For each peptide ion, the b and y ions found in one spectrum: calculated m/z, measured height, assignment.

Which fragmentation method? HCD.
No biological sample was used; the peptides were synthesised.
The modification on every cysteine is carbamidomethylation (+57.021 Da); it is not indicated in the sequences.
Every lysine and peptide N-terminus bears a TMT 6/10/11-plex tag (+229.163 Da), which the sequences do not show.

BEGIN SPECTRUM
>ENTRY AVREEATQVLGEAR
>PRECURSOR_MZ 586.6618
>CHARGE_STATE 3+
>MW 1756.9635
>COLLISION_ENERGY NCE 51
          m/z    Intensität     Zuordnung
     246.1561           999            y2
     175.1190           939            y1
     301.2073           619            b1
     400.2757           470            b2
     557.8063           300          b8++
     432.2201           250            y4
     545.3042           250            y5
     407.7346           220          b5++
     278.6920           130          b3++
     493.7770           130          b7++
     644.3726           120            y6
     814.4620            80            b5
     443.2532            70          b6++
     986.5468            70            b7
     343.2133            60          b4++
     772.4312            60            y7
    1114.6053            60            b8
     873.4789            50            y8
     944.5160            50            y9
     375.1987            40            y3
     556.3768            30            b3
     729.3890            30         y13++
     607.3406            20          b9++
     685.4194            20            b4
    1073.5586            20           y10
    1202.6012            20           y11
END SPECTRUM

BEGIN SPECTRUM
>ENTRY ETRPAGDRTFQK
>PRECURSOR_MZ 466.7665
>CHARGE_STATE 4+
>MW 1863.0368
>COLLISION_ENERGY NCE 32
          m/z    Intensität     Zuordnung
     624.8485           999          y9++
     502.6177           922        y11+++
     308.6844           615          b3++
     359.2128           461            b1
     376.2757           307            y1
     504.3343           307            y2
     540.8036           307          y7++
     416.9015           230         y9+++
     454.7794           230          y5++
     478.7536           230          b7++
     576.3221           230          y8++
     460.2605           154            b2
     651.4027            77            y3
END SPECTRUM

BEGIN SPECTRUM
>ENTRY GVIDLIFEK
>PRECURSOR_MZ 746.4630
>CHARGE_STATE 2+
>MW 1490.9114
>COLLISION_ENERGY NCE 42
          m/z    Intensität     Zuordnung
     614.3711           999            b4
     386.2601           529            b2
     287.1917           420            b1
     376.2757           390            y1
     727.4551           350            b5
     652.3867           270            y3
     505.3183           170            y2
     840.5392           170            b6
     499.3441           150            b3
     878.5549           100            y5
     765.4708            90            y4
     993.5818            60            y6
     987.6076            40            b7
    1106.6659            30            y7
    1116.6503            30            b8
END SPECTRUM

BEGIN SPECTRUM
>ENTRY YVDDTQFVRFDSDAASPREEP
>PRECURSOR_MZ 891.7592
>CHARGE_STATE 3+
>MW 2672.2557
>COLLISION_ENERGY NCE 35
          m/z    Intensität     Zuordnung
     909.4308           999         b13++
     856.4159           852            y8
     722.3558           676            b4
     976.4609           646         y17++
     808.4013           617         b11++
     607.3289           441            b3
    1058.4749           411           y10
     951.4621           353            b6
     393.2336           294            b1
    1033.9744           294         y18++
    1023.9839           264         b16++
     677.3536           206          b9++
     980.4680           206         b15++
    1098.5305           206            b7
     627.3097           176            y5
     116.0706           147            y1
     944.9494           147         b14++
     492.3019           118            b2
     714.3417           118            y6
     785.3788           118            y7
     823.4035           118            b5
    1320.5702           118           y12
    1091.4878            88         y19++
    1141.0220            88         y20++
    1173.5018            88           y11
    1197.5989            88            b8
END SPECTRUM